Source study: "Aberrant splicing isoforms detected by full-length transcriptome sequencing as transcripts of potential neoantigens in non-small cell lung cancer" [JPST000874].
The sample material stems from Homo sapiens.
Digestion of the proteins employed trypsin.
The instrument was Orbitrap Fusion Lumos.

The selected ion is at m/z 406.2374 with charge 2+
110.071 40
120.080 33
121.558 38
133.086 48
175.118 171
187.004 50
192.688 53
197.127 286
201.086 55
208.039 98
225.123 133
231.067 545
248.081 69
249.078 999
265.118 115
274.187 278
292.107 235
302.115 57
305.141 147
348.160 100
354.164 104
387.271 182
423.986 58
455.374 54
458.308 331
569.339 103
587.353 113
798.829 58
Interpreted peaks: 175.118 (y1), 274.187 (y2), 387.271 (y3), 458.308 (y4), 587.353 (y5), 225.123 (b2), 354.164 (b3), 569.339 (y5-H2O), 197.127 (a2)
Sequences that fit:
#1 [Gln->pyro-Glu]-QLEAIVR (very strong)
Cleavages seen: 5 of 6; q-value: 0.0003; Stretches of unproven order: Q1-L2